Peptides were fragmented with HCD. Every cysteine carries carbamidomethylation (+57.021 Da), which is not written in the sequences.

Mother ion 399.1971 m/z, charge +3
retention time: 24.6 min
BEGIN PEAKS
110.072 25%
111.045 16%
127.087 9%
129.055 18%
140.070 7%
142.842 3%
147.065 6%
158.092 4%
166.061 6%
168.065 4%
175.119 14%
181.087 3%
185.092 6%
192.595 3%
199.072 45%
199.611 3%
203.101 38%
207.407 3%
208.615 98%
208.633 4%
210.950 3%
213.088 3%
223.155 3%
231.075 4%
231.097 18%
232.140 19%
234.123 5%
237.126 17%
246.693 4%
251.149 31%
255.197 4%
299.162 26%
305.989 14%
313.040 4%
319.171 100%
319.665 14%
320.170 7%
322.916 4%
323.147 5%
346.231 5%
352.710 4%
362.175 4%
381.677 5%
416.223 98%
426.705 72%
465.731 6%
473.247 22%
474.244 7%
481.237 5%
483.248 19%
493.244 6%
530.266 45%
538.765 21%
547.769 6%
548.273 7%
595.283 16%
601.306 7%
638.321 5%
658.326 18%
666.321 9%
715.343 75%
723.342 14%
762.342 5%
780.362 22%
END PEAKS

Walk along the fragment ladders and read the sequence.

The precursor ion at m/z 399.1971 carries charge 3+, so its neutral mass is 1194.569 Da.

y series read C-terminus first; origin at water plus a proton (19.018):
y1 175.119: +156.101 = R
y2 232.140: +57.021 = G
y3 319.171: +87.031 = S
y4 416.223: +97.052 = P
y5 473.247: +57.024 = G
y6 530.266: +57.019 = G
y7 601.306: +71.040 = A
y8 658.326: +57.020 = G
y9 715.343: +57.017 = G
The whole peptide (MH+) lies 480.23 above the last y ion, matching an unresolved gap

The b ladder begins at 1.007 (a proton) and is read from the N-terminus:
b2 231.097: +230.090 = a gap (could be E + T, or M + V, in either order)
b4 481.237: +250.140 = a gap (could be H + L/I, in either order)
b? 595.283: +114.046 = possibly N, or G + G
b? 666.321: +71.038 = A
b? 723.342: +57.021 = G
b? 780.362: +57.020 = G

Result: (230.090 Da)(250.140 Da)GGAGGPSGR, incomplete where a mass is shown.

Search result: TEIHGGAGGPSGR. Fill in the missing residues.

230.090 Da is TE, whose residues add up to 230.090.
250.140 Da is IH, whose residues add up to 250.143.
Calculated mass 1194.574 Da; observed 1194.569 Da.

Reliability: firm, 99%
Peak annotations:
m/z 110.072: immonium H
m/z 158.092: y1-NH3
m/z 175.119: y1
m/z 185.092: int. PS
m/z 199.611: y4-H2O^2+
m/z 203.101: a2
m/z 208.615: y4^2+
m/z 213.088: b2-H2O
m/z 223.155: int. IH-CO
m/z 231.097: b2
m/z 232.140: y2
m/z 237.126: y5^2+
m/z 251.149: int. IH
m/z 319.171: y3
m/z 323.147: int. HGGA
m/z 362.175: b8^2+
m/z 381.677: b9-H2O^2+
m/z 416.223: y4
m/z 426.705: y10^2+
m/z 473.247: y5
m/z 474.244: y11-H2O^2+
m/z 481.237: b4
m/z 483.248: y11^2+
m/z 530.266: y6
m/z 538.765: y12-H2O^2+
m/z 547.769: y12^2+
m/z 548.273: y12^2+ isotope
m/z 595.283: b6
m/z 601.306: y7
m/z 638.321: a7
m/z 658.326: y8
m/z 666.321: b7
m/z 715.343: y9
m/z 723.342: b8
m/z 762.342: b9-H2O
m/z 780.362: b9